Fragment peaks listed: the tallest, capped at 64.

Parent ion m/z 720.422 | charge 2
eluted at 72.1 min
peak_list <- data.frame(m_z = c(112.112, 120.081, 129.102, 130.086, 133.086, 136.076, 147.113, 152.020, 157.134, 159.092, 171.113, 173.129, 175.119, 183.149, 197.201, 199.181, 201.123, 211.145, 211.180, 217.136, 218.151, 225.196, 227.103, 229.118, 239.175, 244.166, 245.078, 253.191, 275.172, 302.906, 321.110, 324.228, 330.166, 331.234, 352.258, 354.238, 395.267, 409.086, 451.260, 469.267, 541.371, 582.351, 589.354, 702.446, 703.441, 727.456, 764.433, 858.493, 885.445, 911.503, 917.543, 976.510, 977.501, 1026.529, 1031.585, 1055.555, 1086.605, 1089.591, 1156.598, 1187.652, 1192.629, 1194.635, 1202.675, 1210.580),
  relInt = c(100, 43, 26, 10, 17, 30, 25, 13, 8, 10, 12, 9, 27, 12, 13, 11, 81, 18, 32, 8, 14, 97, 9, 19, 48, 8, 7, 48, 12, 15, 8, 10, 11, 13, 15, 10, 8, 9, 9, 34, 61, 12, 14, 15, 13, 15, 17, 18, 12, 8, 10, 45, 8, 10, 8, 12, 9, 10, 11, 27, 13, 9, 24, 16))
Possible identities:
1. (+26)-ILTDIMWPIIAK	85%
2. anything else	15%
Share of listed intensity explained: 53%; Bond coverage: 9 of 11; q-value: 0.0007; From protein: Bifunctional coenzyme A synthase (COASY, Q13057)
Peak annotations:
112.112	a1
129.102	y1-18
130.086	y1-17
147.113	y1
159.092	imm W
183.149	internal-PI-28
201.123	y2-17
211.145	internal-PI
218.151	y2
225.196	a2
229.118	internal-DI
253.191	b2
324.228	internal-PII
330.166	internal-LTD
331.234	y3
354.238	b3
395.267	internal-PIIA
451.260	b4-18
469.267	b4
541.371	y5
582.351	b5
727.456	y6
858.493	y7
1086.605	y9
1187.652	y10

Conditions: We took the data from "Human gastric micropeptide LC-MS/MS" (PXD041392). The biological source of the sample is Homo sapiens. The sample: extract: 3-10 kDa ultrafiltration fraction. Digestion was done with trypsin. Fragment spectra were generated by HCD and measured on Orbitrap Fusion Lumos.